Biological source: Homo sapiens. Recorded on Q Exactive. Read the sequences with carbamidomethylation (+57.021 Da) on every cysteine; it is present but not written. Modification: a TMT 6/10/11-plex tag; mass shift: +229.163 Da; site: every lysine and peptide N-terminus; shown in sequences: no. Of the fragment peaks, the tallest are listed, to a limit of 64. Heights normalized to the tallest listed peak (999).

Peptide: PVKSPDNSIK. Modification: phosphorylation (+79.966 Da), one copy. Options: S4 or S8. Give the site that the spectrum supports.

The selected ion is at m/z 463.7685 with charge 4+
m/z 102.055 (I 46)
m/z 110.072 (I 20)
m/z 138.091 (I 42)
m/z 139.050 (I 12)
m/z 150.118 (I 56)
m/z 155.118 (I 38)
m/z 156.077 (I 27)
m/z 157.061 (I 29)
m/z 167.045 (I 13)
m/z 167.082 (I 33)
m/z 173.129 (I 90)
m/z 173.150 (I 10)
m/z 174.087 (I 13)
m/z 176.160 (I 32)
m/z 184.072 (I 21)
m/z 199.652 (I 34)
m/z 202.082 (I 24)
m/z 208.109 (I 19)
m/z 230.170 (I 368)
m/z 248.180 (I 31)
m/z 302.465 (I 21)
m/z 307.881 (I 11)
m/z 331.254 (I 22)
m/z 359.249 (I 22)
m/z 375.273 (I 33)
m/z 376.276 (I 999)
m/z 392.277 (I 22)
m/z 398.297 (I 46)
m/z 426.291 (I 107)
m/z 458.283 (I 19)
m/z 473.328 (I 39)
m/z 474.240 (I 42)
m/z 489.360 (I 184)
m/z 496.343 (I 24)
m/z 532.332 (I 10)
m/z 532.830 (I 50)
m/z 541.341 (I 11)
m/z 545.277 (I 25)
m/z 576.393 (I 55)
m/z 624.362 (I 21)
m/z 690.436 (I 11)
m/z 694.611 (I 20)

The site that agrees with y3 at 576.393 and y4 at 690.436 is S4 and not S8. So it is S4: PVKS(+79.97)PDNSIK.

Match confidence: 99%
Marked peaks:
- 174.09: int NS-CO
- 184.07: int NS-H2O
- 202.08: int NS
- 230.17: tag ion
- 359.25: y1-NH3
- 376.28: y1
- 392.28: b3 2+
- 398.30: a2
- 426.29: b2
- 489.36: y2
- 532.83: b6-H3PO4 2+
- 576.39: y3
- 690.44: y4